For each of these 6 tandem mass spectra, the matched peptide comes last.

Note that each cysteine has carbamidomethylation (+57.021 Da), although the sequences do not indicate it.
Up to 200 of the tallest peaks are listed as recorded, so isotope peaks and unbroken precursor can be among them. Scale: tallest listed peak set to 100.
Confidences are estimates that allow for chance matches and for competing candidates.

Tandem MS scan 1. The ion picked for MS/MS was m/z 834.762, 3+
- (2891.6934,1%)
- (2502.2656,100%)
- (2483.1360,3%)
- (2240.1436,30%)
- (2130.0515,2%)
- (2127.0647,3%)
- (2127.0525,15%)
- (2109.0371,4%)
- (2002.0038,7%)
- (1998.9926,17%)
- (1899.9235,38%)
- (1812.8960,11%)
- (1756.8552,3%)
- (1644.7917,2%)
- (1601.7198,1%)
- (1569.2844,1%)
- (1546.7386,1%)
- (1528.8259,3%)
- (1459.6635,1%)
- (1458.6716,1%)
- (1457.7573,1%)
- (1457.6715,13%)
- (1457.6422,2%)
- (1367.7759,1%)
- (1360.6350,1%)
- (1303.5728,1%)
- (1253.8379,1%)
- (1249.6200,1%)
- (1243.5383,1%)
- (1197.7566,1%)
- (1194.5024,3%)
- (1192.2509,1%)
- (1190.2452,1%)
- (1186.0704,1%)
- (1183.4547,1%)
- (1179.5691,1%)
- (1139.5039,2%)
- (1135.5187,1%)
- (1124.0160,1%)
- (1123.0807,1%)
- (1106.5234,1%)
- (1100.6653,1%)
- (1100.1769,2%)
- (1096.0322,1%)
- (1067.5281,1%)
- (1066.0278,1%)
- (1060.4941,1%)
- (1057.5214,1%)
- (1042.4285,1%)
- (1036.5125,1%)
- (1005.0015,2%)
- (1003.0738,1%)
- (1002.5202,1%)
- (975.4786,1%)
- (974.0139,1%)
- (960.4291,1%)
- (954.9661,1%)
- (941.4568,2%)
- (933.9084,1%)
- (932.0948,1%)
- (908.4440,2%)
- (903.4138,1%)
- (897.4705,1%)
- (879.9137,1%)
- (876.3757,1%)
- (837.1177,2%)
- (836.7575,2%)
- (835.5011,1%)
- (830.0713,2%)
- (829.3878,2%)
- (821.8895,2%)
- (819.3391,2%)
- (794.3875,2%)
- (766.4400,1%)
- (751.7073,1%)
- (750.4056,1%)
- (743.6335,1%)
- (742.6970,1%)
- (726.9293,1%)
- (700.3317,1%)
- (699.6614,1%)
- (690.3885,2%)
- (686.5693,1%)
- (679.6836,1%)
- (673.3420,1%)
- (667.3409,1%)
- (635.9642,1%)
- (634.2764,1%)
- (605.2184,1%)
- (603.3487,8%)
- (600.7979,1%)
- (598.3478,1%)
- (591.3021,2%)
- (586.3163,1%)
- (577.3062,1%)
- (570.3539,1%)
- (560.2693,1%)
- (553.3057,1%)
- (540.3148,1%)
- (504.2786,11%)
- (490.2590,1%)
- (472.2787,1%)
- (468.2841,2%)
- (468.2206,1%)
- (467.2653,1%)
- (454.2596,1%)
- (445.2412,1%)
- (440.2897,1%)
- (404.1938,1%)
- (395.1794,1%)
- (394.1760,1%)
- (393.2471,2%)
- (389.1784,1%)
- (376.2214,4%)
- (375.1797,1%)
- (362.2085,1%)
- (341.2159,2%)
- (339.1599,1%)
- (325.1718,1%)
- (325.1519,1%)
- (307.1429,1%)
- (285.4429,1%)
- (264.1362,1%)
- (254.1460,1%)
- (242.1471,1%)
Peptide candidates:
* YVLQVSGLGKPPQCPKCPVCSK (probable)
Chemical formula: C109H180N30O31S3; Explained intensity: 68%; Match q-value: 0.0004; Protein: CRS4C-6 (AY761185, Q5ERI8)
Peak labels: 394.18 -> y3+, 975.48 -> y8+, 1135.52 -> y9+, 1360.64 -> y11+, 1457.67 -> y12+, 821.89 -> y14++, 1812.90 -> y16+, 1899.92 -> y17+, 1998.99 -> y18+, 2127.05 -> y19+, 2240.14 -> y20+, 376.22 -> b3+, 504.28 -> b4+, 603.35 -> b5+, 690.39 -> b6+, 1367.78 -> b13+, 941.46 -> y17-H2O++, 2109.04 -> y19-H2O+, 586.32 -> b5-NH3+, 2502.27 -> p+, 341.22 -> internal VLQ, 440.29 -> internal VLQV, 1458.67 -> y12+ isotope, 1459.66 -> y12+ 2nd isotope

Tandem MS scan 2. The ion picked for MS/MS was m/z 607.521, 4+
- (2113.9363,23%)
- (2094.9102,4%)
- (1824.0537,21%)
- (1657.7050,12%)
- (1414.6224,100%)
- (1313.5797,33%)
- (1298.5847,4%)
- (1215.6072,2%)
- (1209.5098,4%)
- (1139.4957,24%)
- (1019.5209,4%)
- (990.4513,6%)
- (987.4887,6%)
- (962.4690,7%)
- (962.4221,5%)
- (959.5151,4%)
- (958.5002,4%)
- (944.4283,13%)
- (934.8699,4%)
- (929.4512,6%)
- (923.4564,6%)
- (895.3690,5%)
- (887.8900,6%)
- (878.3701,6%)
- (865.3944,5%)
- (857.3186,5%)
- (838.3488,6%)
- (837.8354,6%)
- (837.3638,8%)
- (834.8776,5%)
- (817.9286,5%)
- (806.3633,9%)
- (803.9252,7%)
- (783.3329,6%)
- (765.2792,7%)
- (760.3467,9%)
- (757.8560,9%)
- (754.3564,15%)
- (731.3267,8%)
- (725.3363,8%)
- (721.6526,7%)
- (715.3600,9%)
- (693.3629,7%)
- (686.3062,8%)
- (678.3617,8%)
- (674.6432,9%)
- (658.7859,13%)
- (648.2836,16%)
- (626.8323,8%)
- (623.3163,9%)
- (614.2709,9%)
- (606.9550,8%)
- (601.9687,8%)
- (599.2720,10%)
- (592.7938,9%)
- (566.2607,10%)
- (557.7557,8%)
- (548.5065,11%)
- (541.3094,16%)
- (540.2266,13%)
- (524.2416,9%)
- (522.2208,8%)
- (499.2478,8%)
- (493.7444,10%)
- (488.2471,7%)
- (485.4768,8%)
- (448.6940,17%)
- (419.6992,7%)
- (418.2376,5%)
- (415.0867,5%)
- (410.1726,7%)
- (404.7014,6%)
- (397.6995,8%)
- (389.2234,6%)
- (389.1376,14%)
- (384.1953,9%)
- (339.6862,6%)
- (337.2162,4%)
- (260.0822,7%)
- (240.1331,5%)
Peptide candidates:
* MSPHSLTCVTSSCWDRPYSR (probable)
Chemical formula: C101H155N31O33S3; Explained intensity: 37%; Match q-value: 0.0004; Protein: Glycine dehydrogenase (decarboxylating), mitochondrial (Gldc, Q91W43)
Peak labels: 678.36 -> y5+, 339.69 -> y5++, 1139.50 -> y8+, 1313.58 -> y10+, 1414.62 -> y11+, 837.36 -> y13++, 887.89 -> y14++, 944.43 -> y15++, 540.23 -> b5+, 754.36 -> b7+, 557.76 -> b10++, 962.47 -> y7-NH3+, 1209.51 -> y9-NH3+, 648.28 -> y10-H2O++, 2094.91 -> y17-NH3+, 522.22 -> b5-H2O+, 448.69 -> b8-H2O++

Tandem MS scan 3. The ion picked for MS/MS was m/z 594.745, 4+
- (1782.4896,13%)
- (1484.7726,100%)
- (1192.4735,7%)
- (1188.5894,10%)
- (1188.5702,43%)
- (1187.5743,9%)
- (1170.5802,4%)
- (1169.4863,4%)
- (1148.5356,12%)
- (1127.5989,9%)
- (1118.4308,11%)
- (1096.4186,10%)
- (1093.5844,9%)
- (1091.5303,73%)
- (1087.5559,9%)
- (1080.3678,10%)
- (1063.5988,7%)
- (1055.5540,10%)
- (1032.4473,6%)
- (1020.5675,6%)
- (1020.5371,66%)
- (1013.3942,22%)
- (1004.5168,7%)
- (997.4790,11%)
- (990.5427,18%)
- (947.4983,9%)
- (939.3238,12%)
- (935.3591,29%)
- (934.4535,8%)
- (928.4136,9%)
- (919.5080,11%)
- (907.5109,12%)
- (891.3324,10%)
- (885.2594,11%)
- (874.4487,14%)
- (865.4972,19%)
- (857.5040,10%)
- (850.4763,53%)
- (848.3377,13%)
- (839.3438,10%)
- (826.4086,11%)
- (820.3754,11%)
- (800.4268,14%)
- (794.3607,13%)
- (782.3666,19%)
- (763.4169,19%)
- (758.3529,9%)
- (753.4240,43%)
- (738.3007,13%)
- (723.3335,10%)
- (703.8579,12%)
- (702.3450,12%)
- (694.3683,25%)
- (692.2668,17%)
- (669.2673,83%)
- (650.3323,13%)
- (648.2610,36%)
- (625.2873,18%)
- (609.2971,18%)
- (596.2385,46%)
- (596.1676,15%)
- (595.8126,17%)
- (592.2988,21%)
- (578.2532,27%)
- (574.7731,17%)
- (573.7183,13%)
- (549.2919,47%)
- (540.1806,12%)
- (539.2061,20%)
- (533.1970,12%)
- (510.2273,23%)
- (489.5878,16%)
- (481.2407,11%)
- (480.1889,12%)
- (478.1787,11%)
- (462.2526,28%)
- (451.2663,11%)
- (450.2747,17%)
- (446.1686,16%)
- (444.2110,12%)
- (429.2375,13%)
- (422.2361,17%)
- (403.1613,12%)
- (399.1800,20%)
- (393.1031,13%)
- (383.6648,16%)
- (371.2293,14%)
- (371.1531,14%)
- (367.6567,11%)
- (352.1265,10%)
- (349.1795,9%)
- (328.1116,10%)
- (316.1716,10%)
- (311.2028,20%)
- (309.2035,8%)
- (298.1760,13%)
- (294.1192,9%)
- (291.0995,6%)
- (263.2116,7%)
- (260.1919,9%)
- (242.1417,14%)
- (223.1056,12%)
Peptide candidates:
* HLEECPLDSSLCSDHSCSSR (probable)
Chemical formula: C92H146N30O38S3; Explained intensity: 12%; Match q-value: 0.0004; Protein: Protein MENT (Ment, Q569E4)
Peak labels: 349.18 -> y3+, 848.34 -> y7+, 935.36 -> y8+, 648.26 -> y11++, 669.27 -> b5+, 383.66 -> b6++, 539.21 -> y9-H2O++

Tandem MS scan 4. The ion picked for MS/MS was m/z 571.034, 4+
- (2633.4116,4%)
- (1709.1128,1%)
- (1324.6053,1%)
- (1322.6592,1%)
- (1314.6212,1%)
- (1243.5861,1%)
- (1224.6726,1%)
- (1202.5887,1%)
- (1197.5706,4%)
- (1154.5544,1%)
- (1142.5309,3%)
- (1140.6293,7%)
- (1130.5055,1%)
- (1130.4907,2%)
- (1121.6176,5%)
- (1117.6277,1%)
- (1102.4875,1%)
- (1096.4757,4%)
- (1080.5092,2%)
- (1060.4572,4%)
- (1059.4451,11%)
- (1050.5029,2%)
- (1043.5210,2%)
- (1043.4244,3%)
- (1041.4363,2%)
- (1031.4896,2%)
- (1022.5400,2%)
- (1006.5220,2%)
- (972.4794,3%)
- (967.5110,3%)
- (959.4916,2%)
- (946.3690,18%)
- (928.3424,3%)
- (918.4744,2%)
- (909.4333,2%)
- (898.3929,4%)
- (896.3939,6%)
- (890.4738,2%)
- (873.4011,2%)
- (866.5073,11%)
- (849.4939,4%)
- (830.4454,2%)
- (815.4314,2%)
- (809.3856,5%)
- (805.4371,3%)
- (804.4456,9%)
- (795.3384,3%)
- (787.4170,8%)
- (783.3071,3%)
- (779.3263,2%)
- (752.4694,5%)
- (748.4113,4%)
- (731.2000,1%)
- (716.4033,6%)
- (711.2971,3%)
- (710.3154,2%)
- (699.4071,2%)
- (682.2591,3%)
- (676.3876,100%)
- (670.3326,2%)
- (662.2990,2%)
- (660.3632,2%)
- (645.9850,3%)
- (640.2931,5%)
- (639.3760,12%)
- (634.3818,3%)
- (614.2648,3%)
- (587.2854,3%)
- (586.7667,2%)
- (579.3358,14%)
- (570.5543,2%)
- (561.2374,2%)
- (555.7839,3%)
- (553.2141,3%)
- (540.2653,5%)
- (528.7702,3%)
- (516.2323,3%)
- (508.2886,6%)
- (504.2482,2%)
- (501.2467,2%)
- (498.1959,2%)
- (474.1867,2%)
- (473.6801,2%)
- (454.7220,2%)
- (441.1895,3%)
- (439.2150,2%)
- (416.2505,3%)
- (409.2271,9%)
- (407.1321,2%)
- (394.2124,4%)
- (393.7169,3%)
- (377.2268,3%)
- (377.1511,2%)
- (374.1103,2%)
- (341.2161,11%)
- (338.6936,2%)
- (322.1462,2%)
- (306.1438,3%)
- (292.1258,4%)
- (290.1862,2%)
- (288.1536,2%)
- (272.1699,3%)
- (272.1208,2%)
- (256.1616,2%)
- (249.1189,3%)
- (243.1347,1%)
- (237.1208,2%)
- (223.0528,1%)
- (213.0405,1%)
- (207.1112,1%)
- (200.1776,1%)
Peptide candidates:
* YTCPHSAEILAAYQPAVHPR (confident)
Chemical formula: C102H153N29O29S; Explained intensity: 47%; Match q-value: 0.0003; Protein: Chloride intracellular channel protein 3 (Clic3, Q9D7P7)
Peak labels: 272.17 -> y2+, 409.23 -> y3+, 508.29 -> y4+, 579.34 -> y5+, 676.39 -> y6+, 338.69 -> y6++, 804.45 -> y7+, 967.51 -> y8+, 946.37 -> b8+, 473.68 -> b8++, 1059.45 -> b9+, 586.77 -> b10++, 1243.59 -> b11+, 1314.62 -> b12+, 787.42 -> y7-NH3+, 394.21 -> y7-NH3++, 1050.50 -> y19-H2O++, 407.13 -> b3-H2O+, 928.34 -> b8-H2O+, 1041.44 -> b9-H2O+, 237.12 -> a2+, 243.13 -> internal EI, 292.13 -> internal YQ, 306.14 -> internal AAY, 1060.46 -> b9+ isotope

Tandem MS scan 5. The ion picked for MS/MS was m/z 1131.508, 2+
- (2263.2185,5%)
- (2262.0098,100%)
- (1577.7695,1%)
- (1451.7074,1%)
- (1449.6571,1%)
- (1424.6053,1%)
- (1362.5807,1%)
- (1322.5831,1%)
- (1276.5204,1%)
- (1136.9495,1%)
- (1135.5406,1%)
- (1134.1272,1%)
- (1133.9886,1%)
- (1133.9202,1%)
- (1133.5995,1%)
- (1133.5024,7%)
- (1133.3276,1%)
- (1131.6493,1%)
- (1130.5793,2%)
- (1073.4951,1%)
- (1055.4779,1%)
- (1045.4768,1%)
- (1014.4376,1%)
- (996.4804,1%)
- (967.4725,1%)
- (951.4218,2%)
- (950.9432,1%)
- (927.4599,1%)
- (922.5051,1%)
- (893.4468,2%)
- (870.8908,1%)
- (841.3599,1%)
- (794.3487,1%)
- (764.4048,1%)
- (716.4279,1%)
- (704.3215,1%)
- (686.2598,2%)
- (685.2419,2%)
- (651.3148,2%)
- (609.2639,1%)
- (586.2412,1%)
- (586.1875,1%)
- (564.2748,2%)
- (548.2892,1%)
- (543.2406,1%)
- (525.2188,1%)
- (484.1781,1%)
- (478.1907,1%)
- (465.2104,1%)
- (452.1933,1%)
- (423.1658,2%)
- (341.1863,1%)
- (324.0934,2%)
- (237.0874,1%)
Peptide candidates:
* MMVYCKPSGEWEISVSCAK (probable)
Chemical formula: C97H152N24O30S4; Explained intensity: 70%; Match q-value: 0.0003
Peak labels: 465.21 -> y4+, 564.27 -> y5+, 651.31 -> y6+, 764.40 -> y7+, 893.45 -> y8+, 1449.66 -> y13+, 1577.77 -> y14+, 950.94 -> y16++, 525.22 -> b4+, 685.24 -> b5+, 841.36 -> b14-NH3++, 1014.44 -> b17-NH3++, 2262.01 -> p+

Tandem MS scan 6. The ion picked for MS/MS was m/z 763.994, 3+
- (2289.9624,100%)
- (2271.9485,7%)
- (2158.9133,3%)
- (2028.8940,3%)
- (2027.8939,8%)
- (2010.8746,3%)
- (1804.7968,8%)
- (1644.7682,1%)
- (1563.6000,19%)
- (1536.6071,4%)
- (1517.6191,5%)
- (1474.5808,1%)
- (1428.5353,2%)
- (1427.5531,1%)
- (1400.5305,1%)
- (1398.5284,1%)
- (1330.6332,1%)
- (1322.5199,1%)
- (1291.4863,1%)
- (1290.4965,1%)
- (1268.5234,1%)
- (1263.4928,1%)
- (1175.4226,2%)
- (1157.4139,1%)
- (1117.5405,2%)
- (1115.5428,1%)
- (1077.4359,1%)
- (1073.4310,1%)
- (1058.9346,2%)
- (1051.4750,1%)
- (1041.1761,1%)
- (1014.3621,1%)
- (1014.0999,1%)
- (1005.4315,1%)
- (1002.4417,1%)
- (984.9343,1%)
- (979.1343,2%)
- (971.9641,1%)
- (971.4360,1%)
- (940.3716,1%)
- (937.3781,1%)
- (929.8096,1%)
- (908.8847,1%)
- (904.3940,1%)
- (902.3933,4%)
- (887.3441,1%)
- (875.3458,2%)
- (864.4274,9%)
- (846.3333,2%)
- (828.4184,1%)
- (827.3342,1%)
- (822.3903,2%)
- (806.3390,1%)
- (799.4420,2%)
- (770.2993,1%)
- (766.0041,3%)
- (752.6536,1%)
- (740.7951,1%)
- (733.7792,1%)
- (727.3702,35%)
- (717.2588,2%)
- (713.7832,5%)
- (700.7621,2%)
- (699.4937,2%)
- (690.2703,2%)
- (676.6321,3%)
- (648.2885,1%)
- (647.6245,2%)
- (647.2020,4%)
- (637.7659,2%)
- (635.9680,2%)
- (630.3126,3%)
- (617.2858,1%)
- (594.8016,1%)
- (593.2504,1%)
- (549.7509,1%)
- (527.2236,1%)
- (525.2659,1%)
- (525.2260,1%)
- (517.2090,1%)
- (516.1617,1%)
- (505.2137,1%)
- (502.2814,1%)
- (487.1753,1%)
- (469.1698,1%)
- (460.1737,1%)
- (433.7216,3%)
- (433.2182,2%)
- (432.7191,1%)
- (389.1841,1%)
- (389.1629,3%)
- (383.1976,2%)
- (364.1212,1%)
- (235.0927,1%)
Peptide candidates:
* MMSHCNLWDNHHPETPQR (probable)
Chemical formula: C95H140N32O29S3; Explained intensity: 70%; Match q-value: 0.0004; Protein: Protein deacetylase HDAC6 (Hdac6, Q9Z2V5)
Peak labels: 630.31 -> y5+, 727.37 -> y6+, 864.43 -> y7+, 432.72 -> y7++, 1115.54 -> y9+, 822.39 -> y13++, 902.39 -> y14++, 647.62 -> y15+++, 2027.89 -> y16+, 676.63 -> y16+++, 2158.91 -> y17+, 487.18 -> b4+, 647.20 -> b5+, 1175.42 -> b9+, 713.78 -> b11++, 1563.60 -> b12+, 383.20 -> y3-NH3+, 549.75 -> y9-NH3++, 2010.87 -> y16-NH3+, 1005.43 -> y16-H2O++, 469.17 -> b4-H2O+, 1157.41 -> b9-H2O+, 937.38 -> b15-NH3++, 235.09 -> a2+, 2289.96 -> p+, 389.16 -> internal NHH, 2028.89 -> y16+ isotope

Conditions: The sample was obtained from Mus musculus. Proteolysis was carried out with trypsin. Analysis was carried out on timsTOF Pro. Peaks come from MaxQuant's processed lists, in which most multiply charged fragments are given as 1+.